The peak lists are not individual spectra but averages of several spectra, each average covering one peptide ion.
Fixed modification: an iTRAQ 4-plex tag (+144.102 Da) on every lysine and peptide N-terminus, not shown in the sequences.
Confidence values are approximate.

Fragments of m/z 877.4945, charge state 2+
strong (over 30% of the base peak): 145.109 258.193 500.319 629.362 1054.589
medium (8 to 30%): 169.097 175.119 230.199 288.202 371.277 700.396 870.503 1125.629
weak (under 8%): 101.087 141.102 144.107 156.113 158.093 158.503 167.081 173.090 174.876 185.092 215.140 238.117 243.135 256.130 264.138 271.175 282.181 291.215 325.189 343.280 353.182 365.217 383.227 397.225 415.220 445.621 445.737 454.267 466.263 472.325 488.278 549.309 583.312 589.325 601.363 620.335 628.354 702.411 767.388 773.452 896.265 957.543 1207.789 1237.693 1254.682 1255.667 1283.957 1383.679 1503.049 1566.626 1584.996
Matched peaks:
175.119: y1 +R
288.202: y2 +L
488.278: y4 +AE
589.325: y5 +T
702.411: y6 +L
773.452: y7 +A
870.503: y8 +P
957.543: y9 +S
1054.589: y10 +P
1125.629: y11 +A
258.193: b1 +L
371.277: b2 +L
500.319: b3 +E
629.362: b4 +E
700.396: b5 +A
158.093: y1-17
271.175: y2-17
230.199: a1
343.280: a2
472.325: a3
601.363: a4
141.102: AP-28 internal
167.081: PS-18 internal
169.097: AP internal
173.090: TA internal
185.092: PS internal
215.140: LT internal
238.117: APS-18 internal
243.135: LE internal
256.130: APS internal
282.181: PAL internal
353.182: APSP internal
383.227: PALT internal
415.220: LTAE internal
454.267: PALTA internal
466.263: PSPAL internal
583.312: PALTAE internal
145.109: whole tag
Candidates, best first:
- LLEEAPSPALTAELR, 99%
Mods: only the fixed ones | Chemical formula: C75[13C]3H132N19[15N]O25 | Monoisotopic mass: 1752.9743 Da | Intensity explained: 89% | Protein match: Biotin carboxylase, chloroplastic (CAC2, O04983) | Protein positions: 310-324 | Taxon: Arabidopsis thaliana | Stretches of unproven order: A12-E13

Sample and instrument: Sample origin: Arabidopsis thaliana. The technique used to fragment the peptides was HCD.